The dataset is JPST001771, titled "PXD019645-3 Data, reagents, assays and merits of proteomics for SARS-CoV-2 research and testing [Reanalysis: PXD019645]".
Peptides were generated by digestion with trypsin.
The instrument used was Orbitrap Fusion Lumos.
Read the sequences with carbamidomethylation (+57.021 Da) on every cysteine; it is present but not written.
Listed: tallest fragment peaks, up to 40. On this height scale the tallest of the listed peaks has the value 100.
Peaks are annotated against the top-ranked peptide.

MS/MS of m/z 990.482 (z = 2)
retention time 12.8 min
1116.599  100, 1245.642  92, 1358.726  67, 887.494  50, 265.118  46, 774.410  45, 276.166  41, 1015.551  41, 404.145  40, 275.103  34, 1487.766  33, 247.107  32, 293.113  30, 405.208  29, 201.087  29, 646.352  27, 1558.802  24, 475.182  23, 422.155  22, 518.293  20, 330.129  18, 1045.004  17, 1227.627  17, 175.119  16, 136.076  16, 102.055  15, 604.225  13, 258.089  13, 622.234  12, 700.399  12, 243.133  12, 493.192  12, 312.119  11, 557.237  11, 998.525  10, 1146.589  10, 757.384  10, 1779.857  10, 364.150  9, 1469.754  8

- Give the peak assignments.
  175.119 is y1 +R, 276.166 is y2 +T, 405.208 is y3 +E, 518.293 is y4 +I, 646.352 is y5 +Q, 774.410 is y6 +Q, 887.494 is y7 +L, 1015.551 is y8 +Q, 1116.599 is y9 +T, 1245.642 is y10 +E, 1358.726 is y11 +L, 1487.766 is y12 +E, 1558.802 is y13 +A, 293.113 is b2 +EY, 422.155 is b3 +E, 493.192 is b4 +A, 622.234 is b5 +E, 757.384 is y6-NH3, 998.525 is y8-NH3, 1227.627 is y10-H2O, 1469.754 is y12-H2O, 275.103 is b2-H2O, 404.145 is b3-H2O, 475.182 is b4-H2O, 604.225 is b5-H2O, 102.055 is a1, 265.118 is a2, 201.087 is int(EA), 243.133 is int(EL), 312.119 is int(EAE-H2O), 330.129 is int(EAE), 364.150 is int(YEA), 136.076 is imm Y

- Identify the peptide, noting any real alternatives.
  EYEAELETQLQQIETR
Certainty: 99%
Next best: none found

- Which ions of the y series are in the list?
  y1, y2, y3, y4, y5, y6, y7, y8, y9, y10, y11, y12 and y13.

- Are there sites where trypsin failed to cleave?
  Count: 0.

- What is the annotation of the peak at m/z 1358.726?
  m/z 1358.726 is identified as y11, representing the last 11 residues (LETQLQQIETR), charge 1+.

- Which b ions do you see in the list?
  b2, b3, b4 and b5.